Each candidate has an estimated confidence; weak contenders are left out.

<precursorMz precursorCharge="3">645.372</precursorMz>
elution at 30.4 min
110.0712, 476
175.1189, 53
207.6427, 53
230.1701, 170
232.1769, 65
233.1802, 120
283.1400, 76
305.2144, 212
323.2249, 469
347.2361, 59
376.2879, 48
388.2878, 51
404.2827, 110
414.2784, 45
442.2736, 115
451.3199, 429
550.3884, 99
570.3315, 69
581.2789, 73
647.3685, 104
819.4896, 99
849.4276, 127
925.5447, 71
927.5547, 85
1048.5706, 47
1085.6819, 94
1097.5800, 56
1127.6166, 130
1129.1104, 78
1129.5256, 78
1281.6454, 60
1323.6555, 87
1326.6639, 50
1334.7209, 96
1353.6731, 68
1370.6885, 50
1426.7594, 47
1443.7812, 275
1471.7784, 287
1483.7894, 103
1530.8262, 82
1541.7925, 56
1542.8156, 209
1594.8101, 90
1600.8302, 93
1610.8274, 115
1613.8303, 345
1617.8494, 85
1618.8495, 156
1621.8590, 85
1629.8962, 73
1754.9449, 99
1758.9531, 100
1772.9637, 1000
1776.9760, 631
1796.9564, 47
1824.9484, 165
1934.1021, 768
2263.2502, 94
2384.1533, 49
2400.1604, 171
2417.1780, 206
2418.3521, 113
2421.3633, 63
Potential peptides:
* [TMTpro]-VQDSDSK[TMTpro]DK[TMTpro] (confidence 0.90)
PTMs: a TMTpro tag on the N-terminus, a TMTpro tag on K7 and a TMTpro tag on K9
Calculated monoisotopic mass: 1933.0938 Da
Backbone bonds with an ion: 4 of 8
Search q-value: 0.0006
Measured neutral mass: 1933.094 Da
Residues the ladder does not order: Q2-D3, S4-D5, S6-D8
Fragment assignments: 305.2144 -> intact tag, 376.2879 -> a1, 404.2827 -> b1, 451.3199 -> y1, 647.3685 -> b3, 849.4276 -> b5, 1085.6819 -> y4, 1483.7894 -> b8, 1530.8262 -> y8, 1934.1021 -> precursor

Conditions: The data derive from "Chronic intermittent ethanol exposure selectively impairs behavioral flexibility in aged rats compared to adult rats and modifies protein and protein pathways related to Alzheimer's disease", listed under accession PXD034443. Material from Rattus norvegicus was analysed. Conditions of this sample: material: hippocampus; time: aged (70 weeks old at start); tmt mix: ethanol gavage and water gavage rats; fraction: 24. The proteins were cleaved with trypsin. The mass spectrometer was Q Exactive HF.